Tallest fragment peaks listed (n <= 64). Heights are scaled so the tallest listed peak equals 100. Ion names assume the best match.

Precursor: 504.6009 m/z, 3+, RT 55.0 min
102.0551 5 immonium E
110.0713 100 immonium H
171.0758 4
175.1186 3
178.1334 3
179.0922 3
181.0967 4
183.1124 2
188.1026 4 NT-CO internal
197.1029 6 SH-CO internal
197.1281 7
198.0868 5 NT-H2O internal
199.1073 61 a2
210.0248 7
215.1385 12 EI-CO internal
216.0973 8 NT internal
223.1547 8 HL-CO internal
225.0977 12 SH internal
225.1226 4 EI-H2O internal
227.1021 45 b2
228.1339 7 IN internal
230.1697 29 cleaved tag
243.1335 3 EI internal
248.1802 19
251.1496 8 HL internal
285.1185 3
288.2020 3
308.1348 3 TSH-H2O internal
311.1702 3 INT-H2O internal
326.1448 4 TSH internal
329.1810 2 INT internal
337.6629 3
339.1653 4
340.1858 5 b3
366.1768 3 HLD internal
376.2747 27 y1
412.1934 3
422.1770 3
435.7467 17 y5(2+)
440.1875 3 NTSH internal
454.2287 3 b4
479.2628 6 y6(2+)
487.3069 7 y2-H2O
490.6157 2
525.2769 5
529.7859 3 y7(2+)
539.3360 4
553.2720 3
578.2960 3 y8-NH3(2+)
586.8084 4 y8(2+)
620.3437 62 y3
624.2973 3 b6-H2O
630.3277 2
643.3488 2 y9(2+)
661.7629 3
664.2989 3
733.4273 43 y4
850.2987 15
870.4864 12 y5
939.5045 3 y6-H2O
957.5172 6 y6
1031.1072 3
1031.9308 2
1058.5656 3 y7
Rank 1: PEINTSHLDEK(tmt)
Estimated confidence: 0.99
Other possibilities: nothing close
Modifications: a TMT 6/10/11-plex tag on K11; Calculated monoisotopic mass: 1510.7830 Da; Bond coverage: 8 of 10; Observed mass: 1510.781 Da; Stretches of unproven order: P1-E2, D9-E10

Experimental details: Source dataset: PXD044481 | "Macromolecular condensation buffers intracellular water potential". The sample was obtained from Mus musculus. Sample conditions: material: primary lung fibroblasts; tmt channels: control, hypoosmotic, hyperosmotic, low temperature, high temperature (duplicates) mixed in one run. Cleavage enzyme: trypsin. Mass spectrometer: Q Exactive. Fragmentation method: HCD.